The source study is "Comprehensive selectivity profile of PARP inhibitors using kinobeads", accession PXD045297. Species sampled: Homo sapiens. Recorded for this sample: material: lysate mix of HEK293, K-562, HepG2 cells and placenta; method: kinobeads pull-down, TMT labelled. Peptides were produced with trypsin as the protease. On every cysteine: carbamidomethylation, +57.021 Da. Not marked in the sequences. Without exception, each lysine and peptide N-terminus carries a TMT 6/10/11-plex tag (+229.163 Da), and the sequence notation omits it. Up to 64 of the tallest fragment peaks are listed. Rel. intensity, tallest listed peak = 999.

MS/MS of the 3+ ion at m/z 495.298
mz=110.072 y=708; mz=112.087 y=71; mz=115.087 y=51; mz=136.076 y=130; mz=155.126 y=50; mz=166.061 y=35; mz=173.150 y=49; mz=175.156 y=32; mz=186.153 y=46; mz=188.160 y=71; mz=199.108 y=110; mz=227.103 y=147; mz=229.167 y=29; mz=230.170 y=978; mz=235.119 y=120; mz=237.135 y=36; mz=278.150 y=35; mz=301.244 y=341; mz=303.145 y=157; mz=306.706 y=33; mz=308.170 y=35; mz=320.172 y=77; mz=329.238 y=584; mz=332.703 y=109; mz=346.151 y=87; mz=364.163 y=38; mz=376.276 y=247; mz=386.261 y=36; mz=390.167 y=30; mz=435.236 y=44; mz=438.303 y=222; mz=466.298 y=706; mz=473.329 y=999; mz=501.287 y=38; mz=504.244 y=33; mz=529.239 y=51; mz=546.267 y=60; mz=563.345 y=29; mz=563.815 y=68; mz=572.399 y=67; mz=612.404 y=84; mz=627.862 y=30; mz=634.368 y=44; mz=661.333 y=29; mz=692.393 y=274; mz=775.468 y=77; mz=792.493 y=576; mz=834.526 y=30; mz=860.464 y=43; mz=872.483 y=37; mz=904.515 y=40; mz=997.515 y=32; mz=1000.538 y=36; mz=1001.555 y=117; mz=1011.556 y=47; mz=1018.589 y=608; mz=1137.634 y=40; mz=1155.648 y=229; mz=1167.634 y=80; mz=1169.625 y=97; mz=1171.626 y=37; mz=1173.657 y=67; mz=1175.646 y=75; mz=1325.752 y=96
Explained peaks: y1 +K (376.276); y2 +P (473.329); y4 +YR (792.493); y6 +PE (1018.589); y7 +H (1155.648); b1 +V (329.238); b2 +H (466.298); b3 +P (563.345); b4 +E (692.393); b6 +YR (1011.556); y3-17 (612.404); y3-17^2+ (306.706); y4-17 (775.468); y5-17 (904.515); y6-17 (1001.555); y6-17^2+ (501.287); y7-18 (1137.634); a1 (301.244); a2 (438.303); internal-PE-28 (199.108); internal-PE (227.103); internal-HP (235.119); internal-YR (320.172); internal-HPE-18 (346.151); internal-HPE (364.163); internal-PEY (390.167); internal-PEYR (546.267); imm H (110.072); imm R-17 (112.087); imm Y (136.076); intact tag (230.170)
Putative peptide: VHPEYRPK
Certainty: 0.99
Close rivals: nothing close
PTMs: only the fixed ones; Bond coverage: 6 of 7; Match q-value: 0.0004; Organism: Homo sapiens; Cleavage: one end was not made by the enzyme; Order taken from the database: Y5-R6